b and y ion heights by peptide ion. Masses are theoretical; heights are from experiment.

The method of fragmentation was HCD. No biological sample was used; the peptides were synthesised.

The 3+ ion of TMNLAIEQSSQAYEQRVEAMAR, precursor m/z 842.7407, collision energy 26
175.119	5	y1
233.095	11	b2
347.138	26	b3
460.222	9	b4
531.260	11	b5
626.809	3	y10++
644.344	6	b6
662.327	4	y11++
726.357	3	y12++
769.873	12	y13++
773.386	4	b7
813.389	24	y14++
877.418	30	y15++
941.939	86	y16++
998.481	85	y17++
1034.000	100	y18++
1090.542	22	y19++
1147.563	31	y20++

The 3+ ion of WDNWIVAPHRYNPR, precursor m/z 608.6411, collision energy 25
175.119	4	y1
302.114	12	b2
416.156	11	b3
470.249	20	y7++
505.768	29	y8++
555.302	80	y9++
602.236	5	b4
611.844	100	y10++
704.883	41	y11++
705.379	27	y5
761.905	68	y12++
819.418	52	y13++
825.402	7	b13++

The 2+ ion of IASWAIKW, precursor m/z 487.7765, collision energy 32
185.128	76	b2
205.097	16	y1
272.160	12	b3
333.192	100	y2
395.716	4	y6++
446.276	20	y3
458.240	27	b4
517.313	41	y4
529.277	22	b5
703.393	20	y5
790.425	62	y6
861.462	48	y7

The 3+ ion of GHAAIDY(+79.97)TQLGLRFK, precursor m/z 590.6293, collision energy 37
147.113	5	y1
195.088	70	b2
266.125	33	b3
294.181	7	y2
310.698	4	y5++
337.162	29	b4
367.240	5	y6++
404.655	4	b7++
450.246	13	b5
450.282	6	y3
455.179	4	b8++
481.793	2	y8++
563.366	10	y4
565.273	31	b6
620.388	100	y5
660.821	5	y10++
733.472	53	y6
752.882	3	y12++
788.400	2	y13++
808.303	18	b7
861.531	18	y7
909.350	5	b8
962.578	11	y8
1037.409	5	b9
1205.608	3	y9
1320.635	7	y10

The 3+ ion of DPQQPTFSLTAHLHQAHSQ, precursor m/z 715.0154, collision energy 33
147.076	76	y1
213.087	63	b2
234.108	43	y2
341.146	89	b3
371.167	61	y3
442.204	34	y4
469.204	59	b4
479.236	11	y8++
514.755	6	y9++
565.279	12	y10++
566.257	3	b5
570.263	23	y5
621.821	11	y11++
662.320	3	b12++
665.337	28	y12++
707.322	51	y6
738.871	27	y13++
789.395	17	y14++
820.406	36	y7
837.921	100	y15++
957.465	32	y8
1028.502	19	y9
1129.550	21	y10
1242.634	5	y11
1329.666	6	y12

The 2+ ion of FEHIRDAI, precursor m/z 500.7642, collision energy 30
132.102	12	y1
203.139	3	y2
277.118	11	b2
342.185	2	b5++
362.709	100	y6++
399.698	18	b6++
414.177	16	b3
427.230	15	y7++
435.217	21	b7++
474.267	18	y4
587.351	31	y5
724.410	44	y6
853.453	8	y7
869.426	6	b7

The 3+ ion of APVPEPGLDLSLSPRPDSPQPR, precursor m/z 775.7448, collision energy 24
169.097	15	b2
268.166	16	b3
494.261	5	b5
584.315	5	y5
668.852	1	y12++
725.394	6	y13++
782.908	3	y14++
839.450	1	y15++
867.960	2	y16++
871.460	2	b17++
916.487	47	y17++
981.008	4	y18++
1029.534	100	y19++
1079.069	8	y20++

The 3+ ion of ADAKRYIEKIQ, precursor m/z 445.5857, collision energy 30
147.076	57	y1
187.071	35	b2
258.108	2	b3
260.160	22	y2
271.656	3	b5++
388.255	9	y3
397.226	3	y6++
474.251	9	b8++
475.277	21	y7++
517.298	18	y4
538.298	22	b9++
539.324	41	y8++
542.305	3	b5
574.843	100	y9++
594.840	19	b10++
630.382	3	y5
632.356	75	y10++
818.452	5	b7
947.495	5	b8
1075.589	3	b9

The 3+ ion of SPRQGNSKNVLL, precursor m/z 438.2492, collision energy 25
132.102	27	y1
245.186	4	y2
320.662	2	b6++
341.193	2	b3
428.225	5	b8++
469.252	2	b4
485.247	14	b9++
526.273	18	b5
534.781	100	b10++
591.323	48	b11++
613.354	1	y11++
640.316	3	b6
673.424	2	y6
727.348	3	b7
855.443	3	b8

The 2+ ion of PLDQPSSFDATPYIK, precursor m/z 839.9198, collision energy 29
147.113	8	y1
211.144	26	b2
260.197	9	y2
326.171	40	b3
423.260	2	y3
454.230	57	b4
520.313	56	y4
551.282	6	b5
613.309	14	y11++
621.361	9	y5
638.314	2	b6
677.338	2	y12++
692.398	13	y6
725.346	2	b7
807.425	10	y7
872.415	1	b8
954.493	9	y8
987.442	6	b9
1041.525	8	y9
1058.479	3	b10
1128.557	12	y10
1159.527	9	b11
1225.610	100	y11
1353.668	5	y12
1419.643	3	b13
1468.695	17	y13
1581.780	2	y14